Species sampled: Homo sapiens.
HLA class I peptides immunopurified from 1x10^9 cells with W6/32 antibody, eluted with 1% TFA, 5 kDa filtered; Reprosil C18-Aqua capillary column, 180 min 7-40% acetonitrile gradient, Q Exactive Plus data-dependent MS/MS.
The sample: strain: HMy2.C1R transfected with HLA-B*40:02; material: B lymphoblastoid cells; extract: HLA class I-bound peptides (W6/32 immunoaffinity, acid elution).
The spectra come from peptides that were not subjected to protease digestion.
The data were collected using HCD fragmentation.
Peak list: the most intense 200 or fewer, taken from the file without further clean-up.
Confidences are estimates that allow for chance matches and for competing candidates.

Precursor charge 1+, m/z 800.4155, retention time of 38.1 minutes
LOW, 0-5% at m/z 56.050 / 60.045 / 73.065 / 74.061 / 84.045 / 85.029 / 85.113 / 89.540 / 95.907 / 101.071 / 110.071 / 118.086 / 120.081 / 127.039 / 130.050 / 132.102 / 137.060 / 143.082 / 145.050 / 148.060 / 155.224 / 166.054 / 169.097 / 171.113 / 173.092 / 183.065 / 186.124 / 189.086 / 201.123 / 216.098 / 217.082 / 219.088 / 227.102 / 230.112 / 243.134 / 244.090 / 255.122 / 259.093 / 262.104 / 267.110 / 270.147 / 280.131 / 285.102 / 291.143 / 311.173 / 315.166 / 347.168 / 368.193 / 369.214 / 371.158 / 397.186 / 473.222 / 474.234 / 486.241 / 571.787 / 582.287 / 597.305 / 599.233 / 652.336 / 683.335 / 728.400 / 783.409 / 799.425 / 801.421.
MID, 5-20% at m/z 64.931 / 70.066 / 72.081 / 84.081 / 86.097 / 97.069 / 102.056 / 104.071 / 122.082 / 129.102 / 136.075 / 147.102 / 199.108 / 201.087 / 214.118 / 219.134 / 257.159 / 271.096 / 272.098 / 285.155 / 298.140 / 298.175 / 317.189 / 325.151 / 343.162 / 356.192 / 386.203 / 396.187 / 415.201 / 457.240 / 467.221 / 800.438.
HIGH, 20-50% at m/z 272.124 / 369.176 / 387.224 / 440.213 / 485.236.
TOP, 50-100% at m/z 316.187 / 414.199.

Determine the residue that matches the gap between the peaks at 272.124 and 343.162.
Gap: 71.038 | Match: alanine (A) | Residue mass: 71.037

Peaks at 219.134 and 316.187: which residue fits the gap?
The residue mass of proline (P) is 97.053, which matches the gap of 97.053.

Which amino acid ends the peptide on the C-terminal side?
V (valine).

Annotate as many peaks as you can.
70.066: P immonium; 72.081: V immonium; 74.061: T immonium; 84.045: E-H2O immonium; 102.056: E immonium; 118.086: y1; 143.082: int(AA); 169.097: int(AP); 171.113: int(PT-CO); 173.092: a2; 199.108: int(PT); 201.087: b2; 201.123: y2-H2O; 214.118: int(AAA); 219.134: y2; 270.147: int(APT); 272.124: b3; 285.155: int(AAAA); 298.175: y3-H2O; 311.173: int(AAAP); 315.166: a4; 316.187: y3; 317.189: y3 iso1; 325.151: b4-H2O; 343.162: b4; 369.214: y4-H2O; 386.203: a5; 387.224: y4; 396.187: b5-H2O; 414.199: b5; 415.201: b5 iso1; 457.240: a6; 467.221: b6-H2O; 485.236: b6; 486.241: b6 iso1; 582.287: b7; 683.335: b8

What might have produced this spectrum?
{"AEAAAAPTV": "very likely", "AEAAAAPSL": "long shot"}

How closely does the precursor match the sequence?
Computed m/z 800.4149, giving +0.8 ppm error.

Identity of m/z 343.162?
Peak at m/z 343.162, assigned b4: the first 4 residues (AEAA), charge 1+.